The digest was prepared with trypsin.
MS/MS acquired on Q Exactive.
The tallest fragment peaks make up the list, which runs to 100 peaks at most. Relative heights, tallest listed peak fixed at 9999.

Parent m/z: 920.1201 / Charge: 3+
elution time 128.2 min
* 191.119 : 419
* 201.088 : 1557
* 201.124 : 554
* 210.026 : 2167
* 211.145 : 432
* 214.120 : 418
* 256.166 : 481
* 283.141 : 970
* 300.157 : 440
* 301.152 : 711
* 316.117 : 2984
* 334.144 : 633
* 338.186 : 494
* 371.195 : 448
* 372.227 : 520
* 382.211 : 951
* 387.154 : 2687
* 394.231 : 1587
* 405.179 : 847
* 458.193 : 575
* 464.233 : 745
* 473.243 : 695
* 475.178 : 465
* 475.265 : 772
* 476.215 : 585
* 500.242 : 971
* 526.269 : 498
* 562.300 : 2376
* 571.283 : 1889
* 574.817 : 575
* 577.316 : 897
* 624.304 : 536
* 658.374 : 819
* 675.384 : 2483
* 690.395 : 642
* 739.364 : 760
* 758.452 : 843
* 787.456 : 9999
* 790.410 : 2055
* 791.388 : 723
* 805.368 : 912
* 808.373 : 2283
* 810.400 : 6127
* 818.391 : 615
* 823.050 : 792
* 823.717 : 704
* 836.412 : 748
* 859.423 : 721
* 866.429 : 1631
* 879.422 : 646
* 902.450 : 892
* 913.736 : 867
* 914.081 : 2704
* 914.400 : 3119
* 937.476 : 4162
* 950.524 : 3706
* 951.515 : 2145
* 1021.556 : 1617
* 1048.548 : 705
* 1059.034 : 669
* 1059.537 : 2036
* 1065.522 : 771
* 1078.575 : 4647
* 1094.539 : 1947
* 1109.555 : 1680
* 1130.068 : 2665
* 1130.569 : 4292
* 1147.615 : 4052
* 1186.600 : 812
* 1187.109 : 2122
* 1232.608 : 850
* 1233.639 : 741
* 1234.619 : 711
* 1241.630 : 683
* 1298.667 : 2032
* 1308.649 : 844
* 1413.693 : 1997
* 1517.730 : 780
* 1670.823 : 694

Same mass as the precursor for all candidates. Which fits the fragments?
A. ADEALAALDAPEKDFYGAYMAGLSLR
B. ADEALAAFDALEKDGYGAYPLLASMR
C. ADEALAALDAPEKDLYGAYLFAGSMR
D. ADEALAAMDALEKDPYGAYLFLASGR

Choice B, ADEALAAFDALEKDGYGAYPLLASMR.

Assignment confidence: firm
Ion assignments: 787.456 = y7 | 1078.575 = y10 | 1130.569 = y21²⁺ M+1 | 950.524 = y8 | 316.117 = b3 | 387.154 = b4 | 1130.068 = y21²⁺ | 1187.109 = y22²⁺ M+1 | 1298.667 = y12 | 1413.693 = y13 | 1094.539 = y20²⁺ | 571.283 = b6 | 1021.556 = y9 | 394.231 = y7²⁺ | 500.242 = b5 | 577.316 = y5 | 405.179 = AAFD internal | 1186.600 = y22²⁺ | 1517.730 = b15 | 464.233 = y4 | 301.152 = KDG internal | 1670.823 = y15 | 1241.630 = y11 | 1059.034 = y19²⁺ | 690.395 = y6 | 334.144 = AFD internal | 624.304 = b7-H2O | 256.166 = ALA internal | 300.157 = DAL internal